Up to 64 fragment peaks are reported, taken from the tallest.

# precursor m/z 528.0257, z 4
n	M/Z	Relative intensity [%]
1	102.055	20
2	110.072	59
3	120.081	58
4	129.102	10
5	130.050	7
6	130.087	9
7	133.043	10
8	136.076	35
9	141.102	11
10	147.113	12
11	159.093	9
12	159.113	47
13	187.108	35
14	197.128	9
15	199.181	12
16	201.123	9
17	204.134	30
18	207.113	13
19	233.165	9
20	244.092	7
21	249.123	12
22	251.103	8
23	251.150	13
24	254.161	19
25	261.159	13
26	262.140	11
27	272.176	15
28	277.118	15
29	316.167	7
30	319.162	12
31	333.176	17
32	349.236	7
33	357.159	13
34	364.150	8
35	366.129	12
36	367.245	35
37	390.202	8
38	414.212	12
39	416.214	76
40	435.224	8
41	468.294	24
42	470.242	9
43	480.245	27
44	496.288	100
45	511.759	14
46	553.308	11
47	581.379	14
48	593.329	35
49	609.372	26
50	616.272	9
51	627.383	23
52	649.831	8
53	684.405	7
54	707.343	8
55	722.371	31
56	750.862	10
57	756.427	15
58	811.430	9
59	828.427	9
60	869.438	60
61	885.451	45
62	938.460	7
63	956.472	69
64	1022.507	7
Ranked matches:
1) RPIELSDYIHPVC(cam)LPD(cam)K, probability 0.65
2) RPIELSDYIHPVC(cam)LPDK(cam), probability 0.10
Localization is not certain.
Peaks accounted for under the best match:
mz,ion
102.055,imm(E)
110.072,imm(H)
129.102,y1-H2O
130.087,y1-NH3
133.043,imm(C(cam))
136.076,imm(Y)
147.113,y1
197.128,internal PV
201.123,internal LS
251.150,internal IH
254.161,b2
319.162,y2
349.236,b3-H2O
357.159,internal PVC(cam)
366.129,internal SDY
367.245,b3
414.212,internal YIH
416.214,y3
468.294,a4
470.242,internal PVC(cam)L
496.288,b4
511.759,y8++
581.379,a5
609.372,b5
649.831,y10++
707.343,y11++
750.862,y12++
811.430,b7
885.451,y7
1022.507,y8

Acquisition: Organisms in this study: Homo sapiens and Mus musculus. Sample conditions: strain: 4T1 (breast cancer cell line); material: exosomes from cell culture supernatant; extract: sequential ultracentrifugation, tryptic digest. enzyme=trypsin. These are HCD spectra.